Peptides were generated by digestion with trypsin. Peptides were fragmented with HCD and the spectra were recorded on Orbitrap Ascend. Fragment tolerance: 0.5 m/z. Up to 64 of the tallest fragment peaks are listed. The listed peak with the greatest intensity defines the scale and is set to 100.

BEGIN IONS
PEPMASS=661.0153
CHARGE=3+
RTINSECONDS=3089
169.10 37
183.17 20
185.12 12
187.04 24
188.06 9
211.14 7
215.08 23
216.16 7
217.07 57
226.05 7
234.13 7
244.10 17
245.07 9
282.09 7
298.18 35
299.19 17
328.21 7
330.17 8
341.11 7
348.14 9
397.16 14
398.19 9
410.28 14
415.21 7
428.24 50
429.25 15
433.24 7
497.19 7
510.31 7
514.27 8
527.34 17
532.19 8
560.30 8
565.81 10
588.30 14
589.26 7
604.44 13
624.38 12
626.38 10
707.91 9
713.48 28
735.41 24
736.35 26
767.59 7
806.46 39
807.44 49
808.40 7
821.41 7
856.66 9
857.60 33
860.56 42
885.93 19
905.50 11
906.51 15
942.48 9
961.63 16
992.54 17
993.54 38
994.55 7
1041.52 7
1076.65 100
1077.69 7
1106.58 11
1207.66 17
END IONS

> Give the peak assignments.
185.12 y1 +R[+10.0083], 298.18 y2 +L, 510.31 y4 +PD, 624.38 y5 +N, 857.60 y7 +PK[+8.0142], 514.27 y9^2 +GL, 707.91 y12^2 +EEE, 821.41 y14^2 +NL, 885.93 y15^2 +E, 942.48 y16^2 +L, 211.14 b2 +PL, 736.35 b13^2, 807.44 b7-18, 497.19 b9-18^2, 1106.58 b10-18, 183.17 a2

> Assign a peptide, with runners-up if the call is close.
* PLENLEEEGLPK[+8.0142]NPDLR[+10.0083] - 0.99

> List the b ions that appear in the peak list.
b2 and b13.